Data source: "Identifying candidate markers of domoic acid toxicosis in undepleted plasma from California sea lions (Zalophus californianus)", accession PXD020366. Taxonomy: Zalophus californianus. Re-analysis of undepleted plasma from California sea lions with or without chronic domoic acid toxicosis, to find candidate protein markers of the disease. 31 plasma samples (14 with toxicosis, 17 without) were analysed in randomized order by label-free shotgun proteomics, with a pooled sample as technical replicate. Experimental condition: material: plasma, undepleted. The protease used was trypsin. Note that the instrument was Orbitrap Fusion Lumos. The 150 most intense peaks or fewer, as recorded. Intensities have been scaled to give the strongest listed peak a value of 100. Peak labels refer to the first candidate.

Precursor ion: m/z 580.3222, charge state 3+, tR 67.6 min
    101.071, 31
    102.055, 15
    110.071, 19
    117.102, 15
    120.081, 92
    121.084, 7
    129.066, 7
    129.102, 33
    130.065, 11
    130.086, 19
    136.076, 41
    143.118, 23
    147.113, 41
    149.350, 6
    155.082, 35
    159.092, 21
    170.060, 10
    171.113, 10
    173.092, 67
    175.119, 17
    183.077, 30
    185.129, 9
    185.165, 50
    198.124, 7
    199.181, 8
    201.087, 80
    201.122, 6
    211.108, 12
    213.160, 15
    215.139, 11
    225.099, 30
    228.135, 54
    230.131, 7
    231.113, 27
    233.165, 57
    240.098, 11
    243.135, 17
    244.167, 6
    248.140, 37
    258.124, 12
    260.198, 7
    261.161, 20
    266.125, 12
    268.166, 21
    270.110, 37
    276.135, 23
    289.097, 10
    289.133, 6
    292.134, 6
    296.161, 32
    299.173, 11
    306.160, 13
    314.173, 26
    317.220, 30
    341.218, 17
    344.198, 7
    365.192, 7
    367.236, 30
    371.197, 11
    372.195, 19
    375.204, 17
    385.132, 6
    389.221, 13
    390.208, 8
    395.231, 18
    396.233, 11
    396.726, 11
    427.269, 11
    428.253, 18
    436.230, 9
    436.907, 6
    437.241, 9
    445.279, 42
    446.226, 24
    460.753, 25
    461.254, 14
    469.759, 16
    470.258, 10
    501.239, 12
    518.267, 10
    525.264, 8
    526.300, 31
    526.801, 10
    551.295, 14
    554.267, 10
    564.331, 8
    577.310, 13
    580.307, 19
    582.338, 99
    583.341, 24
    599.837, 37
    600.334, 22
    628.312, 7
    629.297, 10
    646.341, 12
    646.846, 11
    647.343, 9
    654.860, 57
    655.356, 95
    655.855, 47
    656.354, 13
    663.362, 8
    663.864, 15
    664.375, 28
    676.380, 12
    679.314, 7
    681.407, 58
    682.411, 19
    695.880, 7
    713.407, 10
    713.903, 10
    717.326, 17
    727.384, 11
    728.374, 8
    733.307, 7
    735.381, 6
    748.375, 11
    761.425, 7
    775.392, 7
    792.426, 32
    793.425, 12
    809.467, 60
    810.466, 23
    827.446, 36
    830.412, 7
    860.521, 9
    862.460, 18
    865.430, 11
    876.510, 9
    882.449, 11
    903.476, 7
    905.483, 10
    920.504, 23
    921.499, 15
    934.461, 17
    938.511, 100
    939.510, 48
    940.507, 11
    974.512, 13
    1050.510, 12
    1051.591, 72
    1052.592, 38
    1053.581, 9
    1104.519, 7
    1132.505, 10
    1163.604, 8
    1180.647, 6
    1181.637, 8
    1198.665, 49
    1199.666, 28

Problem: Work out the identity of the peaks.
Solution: 147.11 = y1, 260.20 = y2, 317.22 = y3, 445.28 = y4, 582.34 = y5, 681.41 = y6, 809.47 = y7, 938.51 = y8, 469.76 = y8²⁺, 1051.59 = y9, 526.30 = y9²⁺, 1198.67 = y10, 599.84 = y10²⁺, 663.86 = y11²⁺, 713.41 = y12²⁺, 201.09 = b2, 314.17 = b3, 129.10 = y1-H2O, 130.09 = y1-NH3, 427.27 = y4-H2O, 428.25 = y4-NH3, 664.38 = y6-NH3, 396.73 = y7-NH3²⁺, 920.50 = y8-H2O, 460.75 = y8-H2O²⁺, 1180.65 = y10-H2O, 1181.64 = y10-NH3, 654.86 = y11-H2O²⁺, 655.36 = y11-NH3²⁺, 761.43 = y13-NH3²⁺, 183.08 = b2-H2O, 296.16 = b3-H2O, 395.23 = b4-H2O, 102.06 = a1, 173.09 = a2, 143.12 = GI-CO internal, 171.11 = GI internal, 185.13 = AL internal, 185.17 = LV-CO internal, 213.16 = LV internal, 215.14 = LE-CO internal, 228.14 = VQ internal, 233.17 = FL-CO internal, 243.14 = LE internal, 248.14 = QF-CO internal, 261.16 = FL internal, 266.13 = HQ internal, 276.14 = QF internal, 299.17 = QGI internal, 341.22 = LVQ internal, 365.19 = QVH internal, 371.20 = LEQ internal, 375.20 = VQF internal, 389.22 = QFL internal, 436.23 = HQGI internal, 518.27 = QFLE internal, 101.07 = imm Q, 110.07 = imm H, 120.08 = imm F, 121.08 = imm F isotope, 461.25 = y8-H2O²⁺ isotope, 470.26 = y8²⁺ isotope, 526.80 = y9²⁺ isotope, 583.34 = y5 isotope, 600.33 = y10²⁺ isotope, 655.86 = y11-NH3²⁺ isotope, 656.35 = y11-NH3²⁺ 2nd isotope, 682.41 = y6 isotope, 713.90 = y12²⁺ isotope, 810.47 = y7 isotope, 921.50 = y8-H2O isotope, 939.51 = y8 isotope, 940.51 = y8 2nd isotope, 1052.59 = y9 isotope, 1199.67 = y10 isotope

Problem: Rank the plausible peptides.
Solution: EALVQFLEQVHQGIK
Match probability: 99%

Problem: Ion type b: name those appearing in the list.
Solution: b2 and b3.

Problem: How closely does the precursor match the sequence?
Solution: The calculated m/z comes out at 580.3211, for an error of +2.0 ppm.